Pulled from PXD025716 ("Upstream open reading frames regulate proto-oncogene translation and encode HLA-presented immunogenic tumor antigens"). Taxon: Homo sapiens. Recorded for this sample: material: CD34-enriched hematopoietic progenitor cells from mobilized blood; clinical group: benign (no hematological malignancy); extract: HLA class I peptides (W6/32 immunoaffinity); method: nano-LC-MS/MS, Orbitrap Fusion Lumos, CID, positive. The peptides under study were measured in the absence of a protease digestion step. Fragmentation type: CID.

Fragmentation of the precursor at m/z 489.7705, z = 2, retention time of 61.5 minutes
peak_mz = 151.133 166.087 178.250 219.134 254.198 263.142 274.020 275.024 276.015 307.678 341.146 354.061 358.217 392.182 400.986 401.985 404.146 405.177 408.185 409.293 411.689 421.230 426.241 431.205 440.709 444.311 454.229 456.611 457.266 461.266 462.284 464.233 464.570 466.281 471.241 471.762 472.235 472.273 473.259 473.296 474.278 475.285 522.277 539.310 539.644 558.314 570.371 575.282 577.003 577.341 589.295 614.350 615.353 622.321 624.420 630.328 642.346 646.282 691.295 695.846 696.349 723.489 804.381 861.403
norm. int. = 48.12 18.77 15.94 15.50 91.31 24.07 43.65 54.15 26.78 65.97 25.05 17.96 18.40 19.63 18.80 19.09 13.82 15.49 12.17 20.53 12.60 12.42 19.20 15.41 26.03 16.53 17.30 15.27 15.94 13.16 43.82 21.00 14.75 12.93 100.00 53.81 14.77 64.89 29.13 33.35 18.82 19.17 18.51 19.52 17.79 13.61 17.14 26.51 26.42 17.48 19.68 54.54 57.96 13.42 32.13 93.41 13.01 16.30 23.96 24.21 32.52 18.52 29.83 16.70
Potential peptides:
1. TLLETTTSL [0.90]
PTMs: none; Monoisotopic mass: 977.5281 Da; Precursor error: -1.7 ppm; Matched intensity: 4%; Bonds covered: 3 of 8; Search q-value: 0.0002; Source protein: Vacuolar protein sorting-associated protein 8 homolog (VPS8, Q8N3P4); Location: 1223-1231; Protein's organism: Homo sapiens; Precursor neutral mass: 977.526 Da
Peaks accounted for:
219.134 → y2
421.230 → y4
457.266 → b4
522.277 → y5
558.314 → b5